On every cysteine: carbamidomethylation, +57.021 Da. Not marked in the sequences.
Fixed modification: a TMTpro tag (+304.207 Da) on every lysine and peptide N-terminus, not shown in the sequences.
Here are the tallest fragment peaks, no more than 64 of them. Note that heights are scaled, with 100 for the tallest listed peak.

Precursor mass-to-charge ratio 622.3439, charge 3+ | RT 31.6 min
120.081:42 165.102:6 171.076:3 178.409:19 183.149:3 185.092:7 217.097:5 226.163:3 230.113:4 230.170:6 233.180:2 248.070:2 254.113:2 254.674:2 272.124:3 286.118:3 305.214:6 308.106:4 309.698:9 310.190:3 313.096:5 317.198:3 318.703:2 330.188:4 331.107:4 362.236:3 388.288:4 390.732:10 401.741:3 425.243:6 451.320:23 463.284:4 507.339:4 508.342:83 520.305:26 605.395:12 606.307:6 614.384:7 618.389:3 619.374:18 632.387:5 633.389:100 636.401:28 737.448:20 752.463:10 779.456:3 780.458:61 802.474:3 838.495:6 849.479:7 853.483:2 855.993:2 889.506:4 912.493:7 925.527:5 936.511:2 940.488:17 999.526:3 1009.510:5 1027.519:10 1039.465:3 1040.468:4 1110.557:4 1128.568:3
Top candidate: GTGLFCSTTQGK
Confidence: firm, 99%
Chemical formula: C68[13C]14H135N17[15N]4O25S
Precursor mass error: +4.8 ppm
Matched intensity: 77%
Backbone bonds with an ion: 11 of 11
Protein: Alpha-mannosidase 2 (MAN2A1, Q16706)
Observed mass: 1864.010 Da
Explained peaks:
120.081 42 imm. F
165.102 6 none
171.076 3 none
178.409 19 none
183.149 3 none
185.092 7 none
217.097 5 none
226.163 3 y1²⁺
230.113 4 internal TQ
230.170 6 none
233.180 2 none
248.070 2 internal CS
254.113 2 none
254.674 2 y2²⁺
272.124 3 none
286.118 3 none
305.214 6 cleaved tag
308.106 4 internal FC
309.698 9 none
310.190 3 y3-NH3²⁺
313.096 5 none
317.198 3 none
318.703 2 y3²⁺
330.188 4 none
331.107 4 none
362.236 3 b1
388.288 4 none
390.732 10 none
401.741 3 none
425.243 6 none
451.320 23 y1
463.284 4 b2
507.339 4 none
508.342 83 y2
520.305 26 b3
605.395 12 a4
606.307 6 none
614.384 7 none
618.389 3 y3-H2O
619.374 18 y3-NH3
632.387 5 none
633.389 100 b4
636.401 28 y3
737.448 20 y4
752.463 10 a5
779.456 3 none
780.458 61 b5
802.474 3 none
838.495 6 y5
849.479 7 none
853.483 2 none
855.993 2 none
889.506 4 none
912.493 7 a6
925.527 5 y6
936.511 2 none
940.488 17 b6
999.526 3 a7
1009.510 5 b7-H2O
1027.519 10 b7
1039.465 3 none
1040.468 4 none
1110.557 4 b8-H2O
1128.568 3 b8

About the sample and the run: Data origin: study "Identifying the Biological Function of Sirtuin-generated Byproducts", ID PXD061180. This one is from Homo sapiens. Conditions of this sample: strain: HCT116; material: cell lysate; extract: soluble fraction after 48-58 °C heat gradient; multiplexed treatments: water control, O-acetyl-ADP-ribose, ADP-ribose, nicotinamide, NAD, AMP (1 mM each). Digestion protease: trypsin. Instrument: Orbitrap Fusion Lumos (fragmentation by HCD).